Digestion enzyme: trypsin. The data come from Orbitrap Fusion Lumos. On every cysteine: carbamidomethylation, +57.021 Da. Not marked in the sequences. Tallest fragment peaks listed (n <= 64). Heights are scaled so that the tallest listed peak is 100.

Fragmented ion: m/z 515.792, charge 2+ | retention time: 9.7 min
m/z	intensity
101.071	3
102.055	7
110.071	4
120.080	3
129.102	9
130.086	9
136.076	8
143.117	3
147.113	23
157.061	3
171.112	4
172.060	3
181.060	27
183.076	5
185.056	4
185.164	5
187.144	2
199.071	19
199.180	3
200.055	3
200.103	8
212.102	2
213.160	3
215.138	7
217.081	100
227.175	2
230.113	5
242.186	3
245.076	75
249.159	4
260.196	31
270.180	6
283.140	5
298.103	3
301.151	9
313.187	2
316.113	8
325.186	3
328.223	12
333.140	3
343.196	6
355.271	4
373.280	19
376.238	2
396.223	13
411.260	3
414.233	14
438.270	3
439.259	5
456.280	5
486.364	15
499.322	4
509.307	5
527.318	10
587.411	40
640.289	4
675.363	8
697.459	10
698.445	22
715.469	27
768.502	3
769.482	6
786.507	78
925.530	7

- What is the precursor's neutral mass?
  1029.569 Da, i.e. (m/z − 1.00728) × 2.

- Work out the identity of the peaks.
  217.081 (a2), 786.507 (y7), 245.076 (b2), 587.411 (y5), 260.196 (y2), 715.469 (y6), 147.113 (y1), 698.445 (y6-NH3), 373.280 (y3), 486.364 (y4), 414.233 (AQTL internal), 328.223 (TLI internal), 697.459 (y6-H2O), 129.102 (y1-H2O), 130.086 (y1-NH3), 301.151 (AQT internal), 316.113 (b3), 200.103 (AQ internal), 102.055 (E immonium), 215.138 (TL internal), 769.482 (y7-NH3), 343.196 (QTL internal), 283.140 (AQT-H2O internal), 456.280 (QTLI internal), 230.113 (QT internal), 640.289 (b6-H2O), 355.271 (y3-H2O), 101.071 (Q immonium), 199.180 (LI-CO internal), 298.103 (b3-H2O), 768.502 (y7-H2O), 242.186 (y2-H2O), 325.186 (QTL-H2O internal), 227.175 (LI internal), 187.144 (TL-CO internal), 212.102 (QT-H2O internal)

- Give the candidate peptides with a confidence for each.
  DEAQTLILK (99%)

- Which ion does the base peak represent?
  The ion a2 accounts for m/z 217.081: the first 2 residues (DE), charge 1+, minus CO.

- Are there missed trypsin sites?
  None were missed.

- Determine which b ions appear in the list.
  b2 and b3.